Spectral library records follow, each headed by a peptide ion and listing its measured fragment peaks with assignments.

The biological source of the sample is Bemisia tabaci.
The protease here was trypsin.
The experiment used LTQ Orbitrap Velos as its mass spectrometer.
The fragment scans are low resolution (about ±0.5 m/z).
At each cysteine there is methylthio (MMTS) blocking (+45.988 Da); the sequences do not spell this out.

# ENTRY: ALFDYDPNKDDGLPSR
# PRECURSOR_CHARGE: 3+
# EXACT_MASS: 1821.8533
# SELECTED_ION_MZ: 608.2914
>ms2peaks
185.13: 2% = b2
242.19: 2%
359.48: 19% = y3
360.48: 2% = y3 isotope
444.39: 2%
447.26: 4% = b4
529.28: 5% = y5
530.35: 2% = y5 isotope
541.00: 4%
544.52: 6%
547.02: 14% = y14^3+
549.87: 12% = y10^2+
551.95: 3%
561.37: 2%
563.99: 2%
569.91: 3%
580.15: 2%
584.68: 4%
585.45: 3%
587.69: 3%
590.35: 19% = b10^2+
591.29: 21%
592.33: 2%
593.67: 3%
594.48: 2%
596.06: 6%
596.93: 2%
598.86: 6%
600.02: 3%
623.32: 3%
640.93: 2%
644.34: 3% = y6
647.92: 7% = b11^2+
659.52: 2%
676.43: 8% = b12^2+
680.05: 2%
688.98: 12% = y12^2+
708.71: 3%
709.54: 3%
718.73: 4%
719.43: 2%
722.16: 3%
724.00: 6%
725.23: 4%
730.86: 5%
733.01: 23% = b13^2+
734.01: 4%
737.52: 3%
746.47: 21% = y13^2+
759.28: 3% = y7
774.49: 2%
787.02: 10%
790.42: 54%
791.44: 9%
811.11: 12% = y14-H2O^2+
820.01: 100% = y14^2+
820.82: 4%
837.36: 3%
839.75: 2%
844.39: 3%
846.07: 3%
854.51: 4%
855.41: 2%
875.40: 2%
ID confidence: 0.99